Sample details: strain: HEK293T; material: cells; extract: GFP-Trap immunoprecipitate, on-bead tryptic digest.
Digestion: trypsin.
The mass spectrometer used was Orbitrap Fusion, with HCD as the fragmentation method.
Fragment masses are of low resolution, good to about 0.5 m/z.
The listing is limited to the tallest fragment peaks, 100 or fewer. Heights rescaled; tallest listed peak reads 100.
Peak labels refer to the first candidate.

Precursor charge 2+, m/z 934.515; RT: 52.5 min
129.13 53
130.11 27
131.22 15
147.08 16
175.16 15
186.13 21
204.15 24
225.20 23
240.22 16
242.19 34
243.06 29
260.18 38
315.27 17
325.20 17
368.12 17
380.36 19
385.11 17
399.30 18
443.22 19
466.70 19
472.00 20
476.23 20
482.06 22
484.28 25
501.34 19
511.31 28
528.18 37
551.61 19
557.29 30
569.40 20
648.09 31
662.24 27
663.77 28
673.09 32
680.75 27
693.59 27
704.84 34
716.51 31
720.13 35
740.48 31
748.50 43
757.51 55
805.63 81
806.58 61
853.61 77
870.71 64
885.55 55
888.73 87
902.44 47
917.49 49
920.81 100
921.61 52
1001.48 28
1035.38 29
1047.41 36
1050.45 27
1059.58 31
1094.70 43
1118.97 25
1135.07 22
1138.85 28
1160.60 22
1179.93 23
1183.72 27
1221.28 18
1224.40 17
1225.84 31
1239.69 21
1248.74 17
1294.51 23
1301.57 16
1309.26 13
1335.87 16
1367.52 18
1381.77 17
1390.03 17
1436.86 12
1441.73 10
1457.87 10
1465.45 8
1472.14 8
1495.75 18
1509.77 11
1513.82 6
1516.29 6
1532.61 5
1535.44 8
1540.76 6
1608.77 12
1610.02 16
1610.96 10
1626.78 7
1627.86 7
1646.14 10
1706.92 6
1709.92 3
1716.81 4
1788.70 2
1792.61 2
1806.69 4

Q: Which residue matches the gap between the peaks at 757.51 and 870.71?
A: Observed difference: 113.20. Matching residue: leucine or isoleucine (L/I). Residue mass: 113.08.

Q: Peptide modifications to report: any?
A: No, none to report.

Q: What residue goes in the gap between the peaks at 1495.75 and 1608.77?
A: Observed difference: 113.02. Matching residue: leucine or isoleucine (L/I). Residue mass: 113.08.

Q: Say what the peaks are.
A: y2 260.18 | y4 501.34 | y6 757.51 | y7 870.71 | y9 1094.70 | y11++ 648.09 | y12 1381.77 | y15 1626.78 | b2 242.19 | b12 1239.69 | b14 1495.75 | b14++ 748.50 | b15 1608.77 | y4-NH3 484.28 | y6-NH3 740.48 | y7-NH3 853.61 | b2-NH3 225.20 | b4-NH3 399.30 | b6-NH3 557.29 | y15 M+1 1627.86

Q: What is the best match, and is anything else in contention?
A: LQSSASSIHSLQQQLKL
Certainty: 0.99

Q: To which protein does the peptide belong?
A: Ubiquitin-conjugating enzyme E2 variant 3 (UEVLD, Q8IX04), residues 455 to 471.